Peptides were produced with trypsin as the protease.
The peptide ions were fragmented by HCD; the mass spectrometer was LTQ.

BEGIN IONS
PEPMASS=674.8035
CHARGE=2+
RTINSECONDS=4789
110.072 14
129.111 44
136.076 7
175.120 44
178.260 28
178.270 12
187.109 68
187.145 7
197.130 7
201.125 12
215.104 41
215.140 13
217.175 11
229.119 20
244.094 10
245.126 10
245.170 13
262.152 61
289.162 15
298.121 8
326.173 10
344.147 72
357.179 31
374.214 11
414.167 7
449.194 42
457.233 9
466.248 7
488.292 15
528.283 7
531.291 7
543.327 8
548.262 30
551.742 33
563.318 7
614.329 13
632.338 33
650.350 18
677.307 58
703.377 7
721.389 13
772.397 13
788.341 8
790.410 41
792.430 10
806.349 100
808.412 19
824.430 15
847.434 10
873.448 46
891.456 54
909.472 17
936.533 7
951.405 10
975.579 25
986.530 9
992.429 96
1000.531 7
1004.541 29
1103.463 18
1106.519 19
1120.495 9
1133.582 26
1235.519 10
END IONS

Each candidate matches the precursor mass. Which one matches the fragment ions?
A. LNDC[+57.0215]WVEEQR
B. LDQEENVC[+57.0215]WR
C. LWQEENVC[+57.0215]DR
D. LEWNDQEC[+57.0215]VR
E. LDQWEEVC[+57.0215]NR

Option E: LDQWEEVC[+57.0215]NR. Series b and y, matched ions: 3 for A, 6 for B, 2 for C, 3 for D and 11 for E.

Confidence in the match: very strong
Peak identities: 806.35 y6, 992.43 y7, 677.31 y5, 175.12 y1, 449.19 y3, 551.74 y8-H2O^2, 357.18 b3, 548.26 y4, 229.12 b2, 1103.46 y8-NH3, 289.16 y2, 201.13 a2, 1235.52 y9, 1120.50 y8, 788.34 y6-H2O